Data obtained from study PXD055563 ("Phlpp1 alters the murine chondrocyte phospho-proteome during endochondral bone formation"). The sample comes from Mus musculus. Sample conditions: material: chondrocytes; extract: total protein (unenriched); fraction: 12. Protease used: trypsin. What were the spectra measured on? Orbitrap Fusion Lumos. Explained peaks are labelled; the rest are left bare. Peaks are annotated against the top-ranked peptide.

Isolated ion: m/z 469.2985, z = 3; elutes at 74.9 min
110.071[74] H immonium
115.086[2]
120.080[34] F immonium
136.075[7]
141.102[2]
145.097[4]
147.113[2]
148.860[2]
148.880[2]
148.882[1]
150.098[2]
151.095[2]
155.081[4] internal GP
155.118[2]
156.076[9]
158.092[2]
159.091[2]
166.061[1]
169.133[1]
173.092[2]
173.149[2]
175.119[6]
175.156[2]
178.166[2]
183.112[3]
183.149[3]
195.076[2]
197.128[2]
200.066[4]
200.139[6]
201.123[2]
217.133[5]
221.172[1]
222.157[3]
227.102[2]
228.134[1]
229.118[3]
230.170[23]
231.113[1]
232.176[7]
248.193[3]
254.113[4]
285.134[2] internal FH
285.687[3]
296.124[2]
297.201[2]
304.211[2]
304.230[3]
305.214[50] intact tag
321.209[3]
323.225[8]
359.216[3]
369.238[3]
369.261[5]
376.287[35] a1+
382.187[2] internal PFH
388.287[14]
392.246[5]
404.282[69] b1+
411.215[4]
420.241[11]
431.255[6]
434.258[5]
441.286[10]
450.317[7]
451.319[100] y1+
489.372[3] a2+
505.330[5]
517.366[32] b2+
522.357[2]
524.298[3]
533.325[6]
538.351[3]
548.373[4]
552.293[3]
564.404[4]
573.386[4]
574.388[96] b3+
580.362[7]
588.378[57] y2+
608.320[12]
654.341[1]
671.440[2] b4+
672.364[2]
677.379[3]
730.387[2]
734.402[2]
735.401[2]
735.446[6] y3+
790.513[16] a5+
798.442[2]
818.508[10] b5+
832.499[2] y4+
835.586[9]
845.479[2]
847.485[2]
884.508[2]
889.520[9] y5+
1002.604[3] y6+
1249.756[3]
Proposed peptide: (tmtpro)-VLGPFHK(tmtpro)
Reliability: 99%
Not ruled out: n/a
Theoretical neutral mass: 1404.8739 Da | Error: -0.1 ppm | Explained intensity: 66% | Backbone bonds with an ion: 6 of 6 | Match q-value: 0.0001 | From protein: Structural maintenance of chromosomes protein 4 (Smc4, Q8CG47) | Protein's organism: Mus musculus | Precursor neutral mass: 1404.874 Da | Order not fixed by the main ion series: none